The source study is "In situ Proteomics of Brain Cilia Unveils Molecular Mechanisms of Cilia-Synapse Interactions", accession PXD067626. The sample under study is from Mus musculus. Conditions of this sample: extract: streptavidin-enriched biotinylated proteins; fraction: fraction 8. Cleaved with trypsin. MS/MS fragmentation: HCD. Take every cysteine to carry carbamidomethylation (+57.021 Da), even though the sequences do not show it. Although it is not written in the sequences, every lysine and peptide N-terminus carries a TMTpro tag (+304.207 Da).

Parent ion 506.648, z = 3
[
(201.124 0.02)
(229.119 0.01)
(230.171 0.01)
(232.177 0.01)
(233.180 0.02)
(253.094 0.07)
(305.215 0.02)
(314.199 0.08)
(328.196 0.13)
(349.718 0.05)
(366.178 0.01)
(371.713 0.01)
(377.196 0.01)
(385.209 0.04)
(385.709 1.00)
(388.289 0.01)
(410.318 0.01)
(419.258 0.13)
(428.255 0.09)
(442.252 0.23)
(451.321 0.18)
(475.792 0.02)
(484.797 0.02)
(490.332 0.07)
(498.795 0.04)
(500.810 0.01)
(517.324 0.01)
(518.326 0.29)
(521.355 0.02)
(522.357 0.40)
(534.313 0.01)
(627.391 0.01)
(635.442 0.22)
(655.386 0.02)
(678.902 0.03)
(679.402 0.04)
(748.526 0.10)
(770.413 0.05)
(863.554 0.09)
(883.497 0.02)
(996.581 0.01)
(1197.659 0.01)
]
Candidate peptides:
* NVHDLLAK (confidence 99%)
PTMs: only the fixed ones
Monoisotopic mass: 1516.9223 Da
Explained intensity: 87%
Observed mass: 1516.922 Da
Peaks accounted for:
201.124	int(DL-CO)
229.119	int(DL)
253.094	int(HD)
305.215	tag ion
328.196	b3++
366.178	int(HDL)
377.196	b4-NH3++
385.709	b4++
419.258	b1
442.252	b5++
451.321	y1
490.332	a2
498.795	b6++
500.810	y6++
518.326	b2
522.357	y2
534.313	b7++
627.391	a3
635.442	y3
655.386	b3
748.526	y4
770.413	b4
863.554	y5
883.497	b5
996.581	b6